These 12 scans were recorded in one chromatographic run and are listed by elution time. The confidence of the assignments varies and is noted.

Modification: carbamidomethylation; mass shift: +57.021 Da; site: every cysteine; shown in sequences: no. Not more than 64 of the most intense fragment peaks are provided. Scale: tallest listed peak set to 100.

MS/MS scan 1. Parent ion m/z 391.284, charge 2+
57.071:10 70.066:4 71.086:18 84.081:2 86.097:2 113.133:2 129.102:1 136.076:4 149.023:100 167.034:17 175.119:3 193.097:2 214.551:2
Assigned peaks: nothing assigned
Possible peptides: none found
Precursor neutral mass: 780.553 Da

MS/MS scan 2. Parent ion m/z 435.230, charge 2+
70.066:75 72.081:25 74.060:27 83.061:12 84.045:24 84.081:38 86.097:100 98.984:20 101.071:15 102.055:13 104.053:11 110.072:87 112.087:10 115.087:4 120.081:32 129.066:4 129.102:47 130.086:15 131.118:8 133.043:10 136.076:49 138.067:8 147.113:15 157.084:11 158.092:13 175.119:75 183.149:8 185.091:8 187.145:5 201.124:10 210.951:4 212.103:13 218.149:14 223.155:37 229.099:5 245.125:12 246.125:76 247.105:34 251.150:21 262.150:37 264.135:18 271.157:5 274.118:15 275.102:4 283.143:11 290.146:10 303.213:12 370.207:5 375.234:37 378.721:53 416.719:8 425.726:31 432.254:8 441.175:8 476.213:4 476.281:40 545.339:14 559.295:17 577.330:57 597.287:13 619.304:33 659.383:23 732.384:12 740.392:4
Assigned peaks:
y1	175.119
y2	262.150
y3	375.234
y4	476.281
y5	577.330
y6	740.392
y1-NH3	158.092
y2-NH3	245.125
b2-H2O	274.118
b2-NH3	275.102
b4-H2O	476.213
a1	101.071
a2	264.135
parent-H2O^2	425.726
immonium T	74.060
immonium Q-NH3	84.045
immonium L/I	86.097
immonium R-NH3	112.087
immonium Y	136.076
Possible peptides: {"QYTTISR via the M+1 peak": 0.90}
Matched intensity: 39%; Precursor neutral mass: 868.445 Da (M+1 peak); Residues whose order the peaks leave open: none

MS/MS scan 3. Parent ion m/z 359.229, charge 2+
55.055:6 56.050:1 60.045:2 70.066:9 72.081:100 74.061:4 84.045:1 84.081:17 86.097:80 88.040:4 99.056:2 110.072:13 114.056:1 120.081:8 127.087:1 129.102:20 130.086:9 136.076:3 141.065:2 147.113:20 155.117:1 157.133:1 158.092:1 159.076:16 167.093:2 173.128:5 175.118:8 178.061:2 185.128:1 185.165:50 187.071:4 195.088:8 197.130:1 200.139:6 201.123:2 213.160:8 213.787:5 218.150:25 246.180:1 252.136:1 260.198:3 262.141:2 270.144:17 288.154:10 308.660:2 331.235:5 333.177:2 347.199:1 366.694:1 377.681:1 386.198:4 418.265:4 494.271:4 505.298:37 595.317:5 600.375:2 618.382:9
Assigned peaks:
y1	147.113
y2	218.150
y3	331.235
y4	418.265
y5	505.298
y6	618.382
b2	213.160
y1-H2O	129.102
y1-NH3	130.086
y2-H2O	200.139
y2-NH3	201.123
y6-H2O	600.375
a2	185.165
int(IA-CO)	157.133
int(IA)	185.128
int(LSS-H2O)	270.144
int(LSS)	288.154
immonium S	60.045
immonium V	72.081
immonium K-NH3	84.081
immonium L/I	86.097
Possible peptides: {"VLSSIAK": 0.98}
Matched intensity: 76%; Precursor neutral mass: 716.443 Da; Residues whose order the peaks leave open: none

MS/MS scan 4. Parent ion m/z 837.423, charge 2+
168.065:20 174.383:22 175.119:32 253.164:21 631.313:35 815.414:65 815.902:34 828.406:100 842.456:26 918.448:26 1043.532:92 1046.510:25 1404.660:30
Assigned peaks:
y1	175.119
y6	631.313
y9	918.448
y11	1046.510
y14	1404.660
b10	1043.532
b2-NH3	253.164
parent-H2O^2	828.406
Possible peptides: {"IRETQGAGVMPNGTSR": 0.90}
Matched intensity: 68%; Precursor neutral mass: 1672.831 Da; Residues whose order the peaks leave open: I1-R2, E3-Q5, G6-A7, G8-M10, P11-S15

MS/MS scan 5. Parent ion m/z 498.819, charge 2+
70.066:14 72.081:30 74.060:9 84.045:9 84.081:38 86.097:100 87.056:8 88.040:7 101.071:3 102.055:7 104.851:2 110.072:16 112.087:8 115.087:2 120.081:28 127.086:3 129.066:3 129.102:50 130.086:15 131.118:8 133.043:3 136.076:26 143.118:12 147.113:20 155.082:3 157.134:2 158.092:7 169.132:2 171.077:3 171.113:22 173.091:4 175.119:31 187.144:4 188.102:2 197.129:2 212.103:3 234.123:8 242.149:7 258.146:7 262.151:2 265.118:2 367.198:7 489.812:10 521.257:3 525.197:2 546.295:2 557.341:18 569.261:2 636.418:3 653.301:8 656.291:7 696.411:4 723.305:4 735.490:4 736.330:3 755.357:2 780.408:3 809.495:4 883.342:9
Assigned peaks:
y1	175.119
y2	262.151
y5	557.341
b2	171.113
b6	636.418
b7	735.490
y1-NH3	158.092
y6-NH3	696.411
y7-NH3	809.495
a2	143.118
parent-H2O^2	489.812
int(PV-CO)	169.132
int(PV)	197.129
immonium P	70.066
immonium V	72.081
immonium L/I	86.097
immonium R-NH3	112.087
Possible peptides: {"VAIRPVVSR": 0.65}
Precursor neutral mass: 995.623 Da

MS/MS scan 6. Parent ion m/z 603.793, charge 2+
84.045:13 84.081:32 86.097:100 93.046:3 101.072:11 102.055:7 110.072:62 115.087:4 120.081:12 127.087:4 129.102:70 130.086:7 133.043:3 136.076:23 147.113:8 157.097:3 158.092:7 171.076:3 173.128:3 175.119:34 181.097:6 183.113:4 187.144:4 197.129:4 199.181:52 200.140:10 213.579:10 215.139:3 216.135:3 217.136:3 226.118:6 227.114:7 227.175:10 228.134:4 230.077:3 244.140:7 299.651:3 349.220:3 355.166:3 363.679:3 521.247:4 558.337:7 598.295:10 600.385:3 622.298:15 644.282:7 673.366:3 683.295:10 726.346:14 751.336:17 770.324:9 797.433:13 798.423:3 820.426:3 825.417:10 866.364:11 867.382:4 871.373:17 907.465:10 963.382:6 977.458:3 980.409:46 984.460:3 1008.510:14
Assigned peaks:
y1	175.119
y4	521.247
y5	622.298
y6	751.336
y7	866.364
y8	980.409
b2	227.175
y1-NH3	158.092
y8-NH3	963.382
a2	199.181
immonium E-H2O	84.045
immonium L/I	86.097
immonium E	102.055
Possible peptides: {"LINDETNTMR": 0.95}
Matched intensity: 40%; Precursor neutral mass: 1205.571 Da; Residues whose order the peaks leave open: N7-M9

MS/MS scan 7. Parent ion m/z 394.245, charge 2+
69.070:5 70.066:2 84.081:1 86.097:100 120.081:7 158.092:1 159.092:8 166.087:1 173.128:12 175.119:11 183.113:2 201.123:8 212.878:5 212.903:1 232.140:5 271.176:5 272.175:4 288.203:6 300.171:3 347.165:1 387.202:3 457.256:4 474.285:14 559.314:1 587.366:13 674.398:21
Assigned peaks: nothing assigned
Possible peptides: none found
Precursor neutral mass: 786.475 Da

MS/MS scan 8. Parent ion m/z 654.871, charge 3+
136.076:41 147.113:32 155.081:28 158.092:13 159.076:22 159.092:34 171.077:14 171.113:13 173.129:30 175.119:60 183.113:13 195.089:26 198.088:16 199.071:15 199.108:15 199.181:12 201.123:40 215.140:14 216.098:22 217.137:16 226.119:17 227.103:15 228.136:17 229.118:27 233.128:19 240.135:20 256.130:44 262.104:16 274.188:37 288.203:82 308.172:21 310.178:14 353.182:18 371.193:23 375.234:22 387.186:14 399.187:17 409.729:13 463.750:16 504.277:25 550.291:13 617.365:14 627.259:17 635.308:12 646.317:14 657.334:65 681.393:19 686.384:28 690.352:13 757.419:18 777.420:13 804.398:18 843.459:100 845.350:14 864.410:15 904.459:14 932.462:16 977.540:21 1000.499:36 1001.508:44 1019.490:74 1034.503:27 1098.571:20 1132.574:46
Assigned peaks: nothing assigned
Possible peptides: unidentified
Precursor neutral mass: 1961.591 Da

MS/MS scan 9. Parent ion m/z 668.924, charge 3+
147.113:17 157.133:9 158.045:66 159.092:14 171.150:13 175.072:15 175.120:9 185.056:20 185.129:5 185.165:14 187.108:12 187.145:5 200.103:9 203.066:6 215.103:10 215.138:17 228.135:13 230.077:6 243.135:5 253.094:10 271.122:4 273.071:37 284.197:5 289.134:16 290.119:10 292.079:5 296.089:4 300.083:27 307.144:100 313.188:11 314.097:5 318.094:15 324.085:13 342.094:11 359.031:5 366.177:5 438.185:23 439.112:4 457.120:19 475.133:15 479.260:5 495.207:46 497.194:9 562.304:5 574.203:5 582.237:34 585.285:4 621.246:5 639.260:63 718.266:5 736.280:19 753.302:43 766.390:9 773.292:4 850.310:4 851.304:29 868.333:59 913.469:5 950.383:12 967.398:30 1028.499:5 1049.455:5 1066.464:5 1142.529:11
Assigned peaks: nothing assigned
Possible peptides: no confident match
Precursor neutral mass: 2003.750 Da

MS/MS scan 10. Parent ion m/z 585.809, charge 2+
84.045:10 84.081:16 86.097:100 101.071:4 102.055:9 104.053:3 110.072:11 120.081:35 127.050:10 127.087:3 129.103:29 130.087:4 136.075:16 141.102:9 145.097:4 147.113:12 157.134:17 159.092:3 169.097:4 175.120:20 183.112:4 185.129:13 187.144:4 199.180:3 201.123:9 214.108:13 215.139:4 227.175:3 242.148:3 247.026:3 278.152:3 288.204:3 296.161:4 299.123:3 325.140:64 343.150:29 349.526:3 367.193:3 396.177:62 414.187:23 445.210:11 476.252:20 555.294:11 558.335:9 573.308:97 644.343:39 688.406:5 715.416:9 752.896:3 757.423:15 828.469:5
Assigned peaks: nothing assigned
Possible peptides: unknown
Precursor neutral mass: 1169.603 Da

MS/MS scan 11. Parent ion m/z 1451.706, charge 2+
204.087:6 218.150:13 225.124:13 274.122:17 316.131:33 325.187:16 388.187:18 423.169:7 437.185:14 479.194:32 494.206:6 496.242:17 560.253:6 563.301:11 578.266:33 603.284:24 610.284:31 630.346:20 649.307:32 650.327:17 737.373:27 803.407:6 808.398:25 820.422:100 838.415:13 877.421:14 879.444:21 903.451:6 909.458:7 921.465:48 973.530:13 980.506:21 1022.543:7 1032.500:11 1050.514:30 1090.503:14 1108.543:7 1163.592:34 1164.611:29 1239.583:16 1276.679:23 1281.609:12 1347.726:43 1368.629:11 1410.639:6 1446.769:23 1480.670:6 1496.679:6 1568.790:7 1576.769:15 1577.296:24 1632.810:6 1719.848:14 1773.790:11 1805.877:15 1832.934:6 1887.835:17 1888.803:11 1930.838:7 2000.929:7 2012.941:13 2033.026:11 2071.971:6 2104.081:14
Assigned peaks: nothing assigned
Possible peptides: not identified
Precursor neutral mass: 2901.397 Da

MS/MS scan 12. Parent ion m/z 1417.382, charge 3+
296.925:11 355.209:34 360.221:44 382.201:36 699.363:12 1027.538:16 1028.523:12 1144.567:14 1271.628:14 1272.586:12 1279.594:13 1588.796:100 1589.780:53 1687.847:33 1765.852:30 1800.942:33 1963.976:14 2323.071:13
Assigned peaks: nothing assigned
Possible peptides: unknown
Precursor neutral mass: 4249.124 Da

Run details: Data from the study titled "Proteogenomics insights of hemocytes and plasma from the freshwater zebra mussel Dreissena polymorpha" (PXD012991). organism=Dreissena polymorpha. Enzymatic digestion was performed using trypsin. Note that the instrument was Q Exactive.